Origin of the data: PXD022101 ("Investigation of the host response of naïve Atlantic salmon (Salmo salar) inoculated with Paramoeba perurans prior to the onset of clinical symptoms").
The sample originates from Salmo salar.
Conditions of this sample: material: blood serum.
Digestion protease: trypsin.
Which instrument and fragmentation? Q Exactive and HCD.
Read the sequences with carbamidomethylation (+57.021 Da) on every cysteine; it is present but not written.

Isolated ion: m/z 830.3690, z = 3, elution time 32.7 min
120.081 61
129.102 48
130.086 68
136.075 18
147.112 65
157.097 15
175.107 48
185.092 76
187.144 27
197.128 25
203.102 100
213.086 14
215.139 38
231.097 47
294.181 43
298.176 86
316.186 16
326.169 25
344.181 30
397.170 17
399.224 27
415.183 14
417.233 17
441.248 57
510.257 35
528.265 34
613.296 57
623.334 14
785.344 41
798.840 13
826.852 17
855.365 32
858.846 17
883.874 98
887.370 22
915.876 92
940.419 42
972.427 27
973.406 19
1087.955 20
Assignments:
y1 147.112
y2 294.181
y3 441.248
y5 613.296
y7 785.344
y19^2 858.846
y20^2 887.370
y21^2 915.876
b2 203.102
b3 316.186
b4 417.233
y1-H2O 129.102
y1-NH3 130.086
y19-CH4SO^2 826.852
y20-CH4SO^2 855.365
y21-CH4SO^2 883.874
b2-H2O 185.092
b3-H2O 298.176
b4-H2O 399.224
b5-H2O 528.265
a2 175.107
int TI-CO 187.144
int TI-H2O 197.128
int TE-H2O 213.086
int TI 215.139
int TE 231.097
int ITE-H2O 326.169
int ITE 344.181
Imm-F 120.081
Sequence: TTITELGGGGGGGGGGM(ox)RGDGDGDFFK (confidence 90%)
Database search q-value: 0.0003
Protein match: Fibrinogen alpha chain (LOC106578169, A0A1S3N9Y0)
Location: 310-336
Measured neutral mass: 2488.085 Da
Order not fixed by the main ion series: E5-L6, G9-D20, G21-D22, G23-D24